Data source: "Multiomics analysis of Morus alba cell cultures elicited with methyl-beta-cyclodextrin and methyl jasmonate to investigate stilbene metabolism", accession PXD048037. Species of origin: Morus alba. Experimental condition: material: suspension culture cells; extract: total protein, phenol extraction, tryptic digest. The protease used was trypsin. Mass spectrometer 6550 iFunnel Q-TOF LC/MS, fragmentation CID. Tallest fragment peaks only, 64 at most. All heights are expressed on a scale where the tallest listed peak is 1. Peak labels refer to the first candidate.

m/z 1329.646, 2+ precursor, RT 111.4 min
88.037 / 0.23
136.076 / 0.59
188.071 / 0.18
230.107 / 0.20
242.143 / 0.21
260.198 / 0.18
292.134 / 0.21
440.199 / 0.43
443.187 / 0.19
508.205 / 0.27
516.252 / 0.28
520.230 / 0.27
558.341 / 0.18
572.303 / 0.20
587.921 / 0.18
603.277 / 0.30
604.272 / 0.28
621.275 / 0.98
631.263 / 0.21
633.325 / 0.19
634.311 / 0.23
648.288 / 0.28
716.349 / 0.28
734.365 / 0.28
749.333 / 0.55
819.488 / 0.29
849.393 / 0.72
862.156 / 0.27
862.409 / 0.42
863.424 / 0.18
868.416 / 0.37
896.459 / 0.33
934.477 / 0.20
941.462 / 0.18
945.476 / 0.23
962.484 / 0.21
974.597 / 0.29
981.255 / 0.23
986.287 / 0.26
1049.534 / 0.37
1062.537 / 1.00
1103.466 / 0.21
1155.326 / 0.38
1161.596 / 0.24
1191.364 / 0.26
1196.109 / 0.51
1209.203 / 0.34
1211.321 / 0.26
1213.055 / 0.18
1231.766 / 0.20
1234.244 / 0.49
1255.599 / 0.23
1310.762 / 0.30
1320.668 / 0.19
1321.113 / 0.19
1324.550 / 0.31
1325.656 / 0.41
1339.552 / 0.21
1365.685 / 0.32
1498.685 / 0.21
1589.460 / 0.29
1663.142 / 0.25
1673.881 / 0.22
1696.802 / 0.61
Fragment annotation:
| m/z | ion |
|---|---|
| 648.288 | y6 |
| 749.333 | y7 +T |
| 862.409 | y8 +L |
| 1062.537 | y10 +SL |
| 1161.596 | y11 +V |
| 1365.685 | y13 +GF |
| 1696.802 | y16 +SED |
| 508.205 | b4 |
| 621.275 | b5 +L |
| 734.365 | b6 +I |
| 849.393 | b7 +D |
| 962.484 | b8 +I |
| 1049.534 | b9 +S |
| 631.263 | y6-NH3 |
| 896.459 | y17-H2O(2+) |
| 603.277 | b5-H2O |
| 604.272 | b5-NH3 |
| 716.349 | b6-H2O |
| 934.477 | a8 |
| 1321.113 | prec-NH3(2+) |
| 136.076 | Imm-Y |
Shortlist:
- TDYQLIDISEDGFVSLLTDNGNTK (confidence 90%)
Modifications: none | Calculated mass: 2657.2708 Da | Measured neutral mass: 2657.277 Da | Stretches of unproven order: T1-Q4, E10-D11, G12-F13, S15-L16, D19-K24